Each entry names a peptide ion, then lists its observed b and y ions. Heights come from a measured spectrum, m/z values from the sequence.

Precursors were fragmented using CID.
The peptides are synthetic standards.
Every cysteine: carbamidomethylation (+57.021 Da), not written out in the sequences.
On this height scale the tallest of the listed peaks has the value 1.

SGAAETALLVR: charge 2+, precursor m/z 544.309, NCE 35
175.119[0.19] [y1]
216.098[0.23] [b3]
274.187[0.58] [y2]
287.135[0.27] [b4]
387.271[0.63] [y3]
401.245[0.02] [y7++]
416.178[0.40] [b5]
436.764[0.02] [y8++]
472.282[0.13] [y9++]
500.355[0.63] [y4]
517.225[0.23] [b6]
571.393[0.55] [y5]
588.262[0.26] [b7]
672.440[1.00] [y6]
701.346[0.36] [b8]
801.483[0.79] [y7]
814.430[0.48] [b9]
872.520[0.42] [y8]
913.499[0.43] [b10]
943.557[0.04] [y9]

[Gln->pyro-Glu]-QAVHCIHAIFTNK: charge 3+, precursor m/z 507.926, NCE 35
147.113[0.02] [y1]
183.076[0.02] [b2]
261.156[0.07] [y2]
282.145[0.01] [b3]
346.663[0.02] [b6++]
347.200[0.03] [y6++]
362.203[0.07] [y3]
415.192[0.92] [b7++]
415.730[0.61] [y7++]
419.204[0.22] [b4]
450.711[1.00] [b8++]
472.272[0.15] [y8++]
552.287[0.58] [y9++]
579.234[0.11] [b5]
580.787[0.18] [b10++]
620.816[0.38] [y10++]
622.356[0.78] [y5]
631.311[0.06] [b11++]
670.351[0.04] [y11++]
688.332[0.28] [b12++]
692.318[0.24] [b6]
693.393[0.58] [y6]
705.869[0.05] [y12++]
829.377[0.11] [b7]
830.452[0.08] [y7]
900.414[0.09] [b8]
1013.499[0.10] [b9]
1160.567[0.02] [b10]

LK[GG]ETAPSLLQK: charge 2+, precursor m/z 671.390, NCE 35
275.171[0.04] [y2]
356.229[0.21] [b2]
388.255[0.06] [y3]
485.272[0.28] [b3]
501.340[0.05] [y4]
534.308[0.01] [b9++]
586.320[0.11] [b4]
588.372[0.04] [y5]
598.338[0.02] [b10++]
614.848[0.35] [y10++]
657.357[0.41] [b5]
685.424[0.79] [y6]
756.461[0.26] [y7]
841.441[0.02] [b7]
857.509[0.46] [y8]
954.525[0.09] [b8]
986.552[1.00] [y9]
1067.609[0.10] [b9]
1195.668[0.08] [b10]

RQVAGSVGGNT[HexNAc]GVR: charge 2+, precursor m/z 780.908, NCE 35
285.167[0.06] [b2]
331.209[0.04] [y3]
384.235[0.08] [b3]
432.215[0.03] [y7++]
455.272[0.12] [b4]
512.294[0.08] [b5]
525.265[0.08] [y9++]
599.326[0.08] [b6]
615.807[0.02] [b11++]
635.336[0.13] [y4]
638.828[0.01] [y12++]
644.318[0.05] [b12++]
693.852[0.05] [b13++]
698.394[0.22] [b7]
702.857[0.03] [y13++]
749.379[0.09] [y5]
755.416[0.09] [b8]
806.400[0.06] [y6]
812.437[0.07] [b9]
863.422[0.15] [y7]
926.480[0.21] [b10]
962.490[0.14] [y8]
1049.522[0.14] [y9]
1106.544[0.22] [y10]
1177.581[0.26] [y11]
1230.607[0.03] [b11]
1276.649[0.46] [y12]
1287.629[0.03] [b12]
1386.697[0.64] [b13]
1404.708[1.00] [y13]